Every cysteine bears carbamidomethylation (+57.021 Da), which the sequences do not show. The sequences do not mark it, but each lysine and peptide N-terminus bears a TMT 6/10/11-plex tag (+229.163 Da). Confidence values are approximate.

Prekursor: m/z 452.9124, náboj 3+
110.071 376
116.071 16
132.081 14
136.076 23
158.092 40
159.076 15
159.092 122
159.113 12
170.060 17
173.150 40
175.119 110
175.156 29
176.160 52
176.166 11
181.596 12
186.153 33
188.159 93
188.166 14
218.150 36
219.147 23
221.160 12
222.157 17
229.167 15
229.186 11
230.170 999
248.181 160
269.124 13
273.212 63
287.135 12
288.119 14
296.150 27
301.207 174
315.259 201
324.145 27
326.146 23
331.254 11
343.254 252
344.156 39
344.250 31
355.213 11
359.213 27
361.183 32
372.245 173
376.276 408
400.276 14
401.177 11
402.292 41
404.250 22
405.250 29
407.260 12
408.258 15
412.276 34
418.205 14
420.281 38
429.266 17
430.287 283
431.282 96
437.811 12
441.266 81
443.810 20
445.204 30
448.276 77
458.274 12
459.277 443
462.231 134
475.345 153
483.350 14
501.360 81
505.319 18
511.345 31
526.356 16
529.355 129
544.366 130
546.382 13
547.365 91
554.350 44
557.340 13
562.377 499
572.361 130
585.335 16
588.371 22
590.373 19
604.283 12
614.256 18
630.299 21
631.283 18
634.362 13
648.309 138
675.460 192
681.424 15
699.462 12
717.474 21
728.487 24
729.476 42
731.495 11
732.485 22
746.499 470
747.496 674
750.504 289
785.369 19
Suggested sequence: AASLHWTGER, high
PTMs: only the fixed ones | Formula: C57[13C]4H94N17[15N]O17 | Mass error: +0.4 ppm | Bonds covered: 8 of 9 | Precursor neutral mass: 1355.715 Da | Order not fixed by the main ion series: G8-E9
Peaks accounted for: 110.07 -> immonium H, 158.09 -> y1-NH3, 159.09 -> immonium W, 175.12 -> y1, 230.17 -> tag ion, 273.21 -> a1, 287.14 -> y2-NH3, 288.12 -> int. TGE, 301.21 -> b1, 344.16 -> y3-NH3, 344.25 -> a2, 355.21 -> b5++, 361.18 -> y3, 372.25 -> b2, 431.28 -> a3, 441.27 -> b3-H2O, 445.20 -> y4-NH3, 459.28 -> b3, 462.23 -> y4, 544.37 -> a4, 554.35 -> b4-H2O, 572.36 -> b4, 630.30 -> y5-H2O, 631.28 -> y5-NH3, 648.31 -> y5, 785.37 -> y6

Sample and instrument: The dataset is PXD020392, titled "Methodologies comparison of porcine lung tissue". Source species: Sus scrofa domesticus. Lung proteins extracted by boiling in SDS/NP-40 lysis buffer, BCA and in-gel quantitation, TMT 11-plex labelling, peptide fractionation, Orbitrap LC-MS with MS2, SPS-MS3 or RTS-MS3 acquisition. Sample conditions: material: lung tissue; tmt mix: control and hydrogen sulfide inhalation lung samples; fraction: fraction 4. Proteins were digested with trypsin. Instrument = Orbitrap Fusion Lumos; fragmentation = HCD.